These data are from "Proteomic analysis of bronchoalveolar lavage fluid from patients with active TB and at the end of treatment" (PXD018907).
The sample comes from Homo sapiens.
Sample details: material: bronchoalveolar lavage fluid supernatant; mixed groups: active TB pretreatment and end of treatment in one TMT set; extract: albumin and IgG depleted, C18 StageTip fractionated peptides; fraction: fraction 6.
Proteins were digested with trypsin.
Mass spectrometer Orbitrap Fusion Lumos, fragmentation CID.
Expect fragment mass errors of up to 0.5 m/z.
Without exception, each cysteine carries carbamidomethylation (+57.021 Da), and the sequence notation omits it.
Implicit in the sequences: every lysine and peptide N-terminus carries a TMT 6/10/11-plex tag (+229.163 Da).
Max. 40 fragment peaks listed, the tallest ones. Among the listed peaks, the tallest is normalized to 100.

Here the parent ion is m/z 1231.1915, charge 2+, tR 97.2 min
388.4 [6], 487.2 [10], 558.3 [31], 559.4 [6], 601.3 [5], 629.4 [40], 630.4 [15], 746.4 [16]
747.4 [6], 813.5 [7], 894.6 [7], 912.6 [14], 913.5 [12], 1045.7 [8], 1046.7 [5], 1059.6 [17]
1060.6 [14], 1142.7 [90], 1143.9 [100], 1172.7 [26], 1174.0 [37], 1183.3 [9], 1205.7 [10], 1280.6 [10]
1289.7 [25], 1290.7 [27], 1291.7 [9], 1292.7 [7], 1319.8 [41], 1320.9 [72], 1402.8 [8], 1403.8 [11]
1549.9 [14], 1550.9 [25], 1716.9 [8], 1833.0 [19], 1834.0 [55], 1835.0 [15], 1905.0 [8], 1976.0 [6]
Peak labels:
- y4, 746.4
- y7, 1045.7
- y8, 1142.7
- y9, 1289.7
- y10, 1402.8
- y11, 1549.9
- y14, 1833.0
- b2, 388.4
- b3, 487.2
- b4, 558.3
- b5, 629.4
- b7, 813.5
- b8, 912.6
- b9, 1059.6
- b10, 1172.7
- b11, 1319.8
- b8-18, 894.6
- a5, 601.3
- b4 M+1, 559.4
- b5 M+1, 630.4
- y4 M+1, 747.4
- y7 M+1, 1046.7
- b9 M+1, 1060.6
Candidates:
#1 GTVAAPSVFIFPPSDEQLK [99%]
PTMs: only the fixed ones | Elemental formula: C109[13C]8H183N23[15N]2O32 | Matched intensity: 51% | Cleavages seen: 11 of 18 | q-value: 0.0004 | Precursor neutral mass: 2460.368 Da